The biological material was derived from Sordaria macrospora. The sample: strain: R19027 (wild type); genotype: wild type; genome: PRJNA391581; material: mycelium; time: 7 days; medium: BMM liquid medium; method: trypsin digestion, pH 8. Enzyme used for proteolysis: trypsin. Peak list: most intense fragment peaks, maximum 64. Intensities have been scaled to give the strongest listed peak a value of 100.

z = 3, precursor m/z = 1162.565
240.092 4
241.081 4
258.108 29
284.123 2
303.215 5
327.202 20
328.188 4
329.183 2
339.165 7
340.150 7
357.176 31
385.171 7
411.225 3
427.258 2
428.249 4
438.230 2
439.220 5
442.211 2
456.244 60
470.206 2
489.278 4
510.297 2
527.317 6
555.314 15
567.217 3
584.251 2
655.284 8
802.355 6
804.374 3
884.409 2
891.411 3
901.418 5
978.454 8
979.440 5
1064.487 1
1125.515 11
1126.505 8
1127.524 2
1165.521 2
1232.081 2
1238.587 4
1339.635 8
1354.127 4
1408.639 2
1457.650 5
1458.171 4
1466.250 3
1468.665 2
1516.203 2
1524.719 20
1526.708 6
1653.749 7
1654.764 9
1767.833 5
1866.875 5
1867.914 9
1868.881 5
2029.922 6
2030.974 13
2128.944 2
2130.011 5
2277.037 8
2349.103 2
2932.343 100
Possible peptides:
1. VVQEVPEGWNAFVYTLEGQTIFSSGEEGEKR 99%
PTMs: none | Backbone bonds with an ion: 16 of 30 | Protein match: Pirin (SMACR_08247, A0A8S8ZRB2) | Position in protein: 282-312 | Species: Sordaria macrospora | Measured neutral mass: 3484.673 Da | Residues the ladder does not order: V1-Q3, P6-F12, T15-L16, G18-Q19, G25-E27, G28-E29, K30-R31
Assignments:
284.123	internal PEG
303.215	y2
327.202	b3
339.165	internal VQE-18
357.176	internal VQE
428.249	a4
438.230	b4-18
439.220	b4-17
456.244	b4
470.206	internal PEGW
489.278	y4
527.317	a5
555.314	b5
655.284	internal PEGWNA
804.374	y7
891.411	y8
978.454	y9
1125.515	y10
1238.587	y11
1339.635	y12
1408.639	y25-18^2
1524.719	y14
1653.749	y15
1654.764	y15 M+1
1867.914	y17
2030.974	y18
2130.011	y19